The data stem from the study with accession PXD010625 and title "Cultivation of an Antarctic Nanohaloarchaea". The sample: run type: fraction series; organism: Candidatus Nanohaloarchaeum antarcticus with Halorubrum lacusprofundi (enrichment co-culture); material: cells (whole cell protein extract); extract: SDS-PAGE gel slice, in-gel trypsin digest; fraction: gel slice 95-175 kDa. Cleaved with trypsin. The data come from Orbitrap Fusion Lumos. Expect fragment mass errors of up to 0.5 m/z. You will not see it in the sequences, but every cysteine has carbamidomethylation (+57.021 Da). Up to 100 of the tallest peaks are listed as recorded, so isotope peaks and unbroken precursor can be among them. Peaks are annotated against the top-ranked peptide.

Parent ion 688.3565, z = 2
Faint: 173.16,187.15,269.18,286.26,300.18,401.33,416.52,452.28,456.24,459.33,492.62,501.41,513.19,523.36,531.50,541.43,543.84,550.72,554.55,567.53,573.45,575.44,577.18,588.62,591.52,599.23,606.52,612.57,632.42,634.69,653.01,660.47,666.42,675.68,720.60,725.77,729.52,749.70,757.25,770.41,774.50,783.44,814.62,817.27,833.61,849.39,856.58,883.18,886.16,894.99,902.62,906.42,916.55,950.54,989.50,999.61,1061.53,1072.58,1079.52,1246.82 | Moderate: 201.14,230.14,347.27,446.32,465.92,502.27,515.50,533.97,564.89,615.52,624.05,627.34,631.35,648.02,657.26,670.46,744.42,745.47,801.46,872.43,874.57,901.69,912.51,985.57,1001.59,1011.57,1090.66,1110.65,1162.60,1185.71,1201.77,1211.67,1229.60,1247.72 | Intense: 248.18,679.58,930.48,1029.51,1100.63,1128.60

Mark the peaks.
230.14 (y2-H2O), 248.18 (y2), 269.18 (b2-NH3), 286.26 (b2), 347.27 (y3), 446.32 (y4), 465.92 (b8^2), 502.27 (b4), 575.44 (y5), 624.05 (y11^2), 631.35 (b5), 679.58 (p-H2O^2), 744.42 (b6), 783.44 (b7-H2O), 801.46 (b7), 856.58 (y8-H2O), 874.57 (y8), 912.51 (b8-H2O), 930.48 (b8), 989.50 (y9), 1001.59 (a9), 1011.57 (b9-H2O), 1029.51 (b9), 1072.58 (y10-H2O), 1090.66 (y10), 1100.63 (a10), 1110.65 (b10-H2O), 1128.60 (b10), 1211.67 (b11-H2O), 1229.60 (b11)

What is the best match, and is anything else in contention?
ERTDELGEVVTK 99%

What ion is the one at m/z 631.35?
Ion: b5. m/z: 631.35. Corresponds to the first 5 residues (ERTDE), charge 1+.

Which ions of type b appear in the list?
b2, b4, b5, b6, b7, b8, b9, b10 and b11.

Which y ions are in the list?
y2, y3, y4, y5, y8, y9, y10 and y11.

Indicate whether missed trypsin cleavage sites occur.
1 missed, following R2.